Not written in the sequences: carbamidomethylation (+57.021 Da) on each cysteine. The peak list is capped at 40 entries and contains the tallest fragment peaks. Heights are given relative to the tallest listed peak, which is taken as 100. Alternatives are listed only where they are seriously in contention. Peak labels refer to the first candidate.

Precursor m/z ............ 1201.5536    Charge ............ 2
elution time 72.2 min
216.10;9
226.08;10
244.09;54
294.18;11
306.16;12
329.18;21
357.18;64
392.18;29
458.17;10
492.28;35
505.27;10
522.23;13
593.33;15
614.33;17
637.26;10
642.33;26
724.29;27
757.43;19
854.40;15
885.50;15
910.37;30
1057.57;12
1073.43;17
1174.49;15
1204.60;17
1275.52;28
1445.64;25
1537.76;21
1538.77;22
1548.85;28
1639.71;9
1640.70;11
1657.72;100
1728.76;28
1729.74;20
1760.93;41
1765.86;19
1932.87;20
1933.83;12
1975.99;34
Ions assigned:
- 522.23: y4
- 637.26: y5 +D
- 724.29: y6 +S
- 910.37: y7 +W
- 1073.43: y8 +Y
- 1174.49: y9 +T
- 1275.52: y10 +T
- 1445.64: y12 +GI
- 1657.72: y14 +PD
- 1728.76: y15 +A
- 244.09: b2 +NE
- 357.18: b3 +I
- 1765.86: b16
- 1639.71: y14-H2O
- 1640.70: y14-NH3
- 226.08: b2-H2O
- 216.10: a2
- 329.18: a3
Proposed peptides:
#1 NEILGFAPDGITTYWSDNCTK: 99%
Modifications: only the fixed ones
Chemical formula: C106H156N26O36S
Cleavages seen: 12 of 20
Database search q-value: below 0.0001
Residues whose order the peaks leave open: N1-E2, L4-F6, P8-D9, G10-I11, N18-K21
Probably mixed in: DIYLHPDPFSVQNGLLTPTFK (2+), giving y2 294.18, b3 392.18, y4 492.28, b4 505.27, y5 593.33, b5 642.33, b7 854.40, y14 1548.85

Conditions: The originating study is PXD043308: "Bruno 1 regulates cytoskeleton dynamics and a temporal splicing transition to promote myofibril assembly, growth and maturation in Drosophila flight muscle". Source organism: Drosophila melanogaster. The sample: material: flight muscle. The sample was digested using trypsin. How were the spectra acquired? On Q Exactive HF, using HCD.